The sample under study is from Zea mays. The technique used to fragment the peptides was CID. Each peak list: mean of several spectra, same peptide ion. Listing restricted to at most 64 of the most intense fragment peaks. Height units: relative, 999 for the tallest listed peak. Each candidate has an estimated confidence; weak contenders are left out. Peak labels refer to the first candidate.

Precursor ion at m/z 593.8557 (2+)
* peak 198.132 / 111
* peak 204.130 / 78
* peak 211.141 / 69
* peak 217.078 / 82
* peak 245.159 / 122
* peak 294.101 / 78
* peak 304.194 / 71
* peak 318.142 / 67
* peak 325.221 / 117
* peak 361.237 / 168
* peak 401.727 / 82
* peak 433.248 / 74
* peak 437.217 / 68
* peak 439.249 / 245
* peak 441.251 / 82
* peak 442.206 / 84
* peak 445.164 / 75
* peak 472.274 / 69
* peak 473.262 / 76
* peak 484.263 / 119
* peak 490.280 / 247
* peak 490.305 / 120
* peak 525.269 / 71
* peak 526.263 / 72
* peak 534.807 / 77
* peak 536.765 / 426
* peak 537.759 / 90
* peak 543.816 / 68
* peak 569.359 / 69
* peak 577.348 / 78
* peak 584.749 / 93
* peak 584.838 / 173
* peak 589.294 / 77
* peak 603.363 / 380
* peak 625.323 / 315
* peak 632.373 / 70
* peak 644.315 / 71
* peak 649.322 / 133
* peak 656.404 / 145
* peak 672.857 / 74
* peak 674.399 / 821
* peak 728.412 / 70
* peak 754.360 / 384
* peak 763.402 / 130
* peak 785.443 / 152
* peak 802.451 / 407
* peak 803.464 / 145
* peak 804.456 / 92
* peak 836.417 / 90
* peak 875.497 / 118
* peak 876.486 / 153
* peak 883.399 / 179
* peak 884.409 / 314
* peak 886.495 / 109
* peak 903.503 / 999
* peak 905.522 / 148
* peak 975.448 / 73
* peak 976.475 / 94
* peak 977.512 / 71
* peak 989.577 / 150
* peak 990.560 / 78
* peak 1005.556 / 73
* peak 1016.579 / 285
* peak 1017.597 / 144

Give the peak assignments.
361.237 (y3 +TLK), 490.280 (y4 +E), 603.363 (y5 +I), 674.399 (y6 +A), 802.451 (y7 +Q), 401.727 (y7 2+), 903.503 (y8 +T), 1016.579 (y9 +L), 472.274 (y4-H2O), 473.262 (y4-NH3), 785.443 (y7-NH3), 584.838 (precursor-H2O 2+), 803.464 (y7 13C), 804.456 (y7 13C2), 1017.597 (y9 13C)

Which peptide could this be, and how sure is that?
{"GLLTQAIETLK": 0.99}

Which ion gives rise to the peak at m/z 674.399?
The peak at m/z 674.399 comes from y6, that is, the last 6 residues (AIETLK), charge 1+.

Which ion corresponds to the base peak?
Ion y8 is the peak at m/z 903.503: the last 8 residues (TQAIETLK), charge 1+.